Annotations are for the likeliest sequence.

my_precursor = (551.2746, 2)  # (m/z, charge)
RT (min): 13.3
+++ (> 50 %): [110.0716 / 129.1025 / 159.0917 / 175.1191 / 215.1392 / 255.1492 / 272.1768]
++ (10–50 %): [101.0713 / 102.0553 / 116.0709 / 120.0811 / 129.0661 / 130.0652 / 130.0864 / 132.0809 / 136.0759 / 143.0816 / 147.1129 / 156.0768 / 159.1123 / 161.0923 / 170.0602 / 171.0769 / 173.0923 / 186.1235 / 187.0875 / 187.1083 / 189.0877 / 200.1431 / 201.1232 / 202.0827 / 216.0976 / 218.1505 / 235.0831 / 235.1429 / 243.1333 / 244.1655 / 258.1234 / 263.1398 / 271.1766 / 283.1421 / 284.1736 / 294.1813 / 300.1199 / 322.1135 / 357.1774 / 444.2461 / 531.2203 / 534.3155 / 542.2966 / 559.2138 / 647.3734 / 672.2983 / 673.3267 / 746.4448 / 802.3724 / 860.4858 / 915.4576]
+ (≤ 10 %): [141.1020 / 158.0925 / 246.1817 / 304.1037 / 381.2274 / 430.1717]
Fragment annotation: y1+ 147.1129; y2+ 244.1655; y3+ 381.2274; y5+ 673.3267; y6+ 802.3724; y7+ 915.4576; y1-H2O+ 129.1025; y1-NH3+ 130.0864; a2+ 272.1768; internal EYH 430.1717; internal EEYH 559.2138; immonium E 102.0553; immonium H 110.0716; immonium Y 136.0759; immonium W 159.0917
Best match: WLEEYHPK
Estimated confidence: 0.90
PTMs: none
Monoisotopic mass: 1100.5291 Da
Mass error: +5.0 ppm
Matched intensity: 35%
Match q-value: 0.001
Protein match: Fatty acid synthase subunit beta (FAS1, P07149)
Residues: 561-568
Observed mass: 1100.535 Da
Termini: one end was not made by the enzyme
Order taken from the database: E4-Y5

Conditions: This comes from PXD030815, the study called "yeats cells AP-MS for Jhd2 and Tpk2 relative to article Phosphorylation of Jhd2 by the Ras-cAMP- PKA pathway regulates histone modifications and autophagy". Species: Saccharomyces cerevisiae. The sample: material: affinity-purified protein complexes from cell lysate; medium: YPD rich medium; time: grown to OD600 1.0; extract: anti-FLAG or IgG bead affinity purification, on-bead trypsin digest. Peptides were generated by digestion with trypsin. The instrument in this experiment was Q Exactive HF; ions were fragmented by HCD.